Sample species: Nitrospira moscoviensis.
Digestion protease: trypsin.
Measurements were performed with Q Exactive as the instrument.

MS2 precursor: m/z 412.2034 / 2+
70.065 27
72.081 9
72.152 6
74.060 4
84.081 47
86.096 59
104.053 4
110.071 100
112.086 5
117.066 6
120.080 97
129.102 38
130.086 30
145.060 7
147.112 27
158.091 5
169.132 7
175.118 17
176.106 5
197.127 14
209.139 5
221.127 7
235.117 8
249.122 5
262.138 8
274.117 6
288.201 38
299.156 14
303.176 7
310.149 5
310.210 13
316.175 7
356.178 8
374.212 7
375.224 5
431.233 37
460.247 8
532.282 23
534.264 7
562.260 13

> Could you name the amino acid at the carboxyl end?
R, that is, arginine.

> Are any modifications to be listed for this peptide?
No reportable modification.

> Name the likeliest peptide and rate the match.
GSFTGAAGR
Est. probability: 99%
Alternatives: nothing close

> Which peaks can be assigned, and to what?
120.080 [imm(F)] | 431.233 [y5] | 532.282 [y6] | 175.118 [y1] | 374.212 [y4] | 303.176 [y3] | 145.060 [b2] | 274.117 [b3-18] | 117.066 [a2] | 112.086 [imm(R-17)] | 158.091 [y1-17] | 74.060 [imm(T)]

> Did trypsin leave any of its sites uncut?
None were missed.

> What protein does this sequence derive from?
Sigma-54 dependent transcriptional regulator (NITMOv2_3257, A0A0K2GG98), residues 219 to 227 (other genes whose proteins hold it: 1).

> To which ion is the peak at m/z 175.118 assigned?
m/z 175.118 is assigned as y1, that is, the last residue (R), charge 1+.

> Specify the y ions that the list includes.
y1, y3, y4, y5 and y6.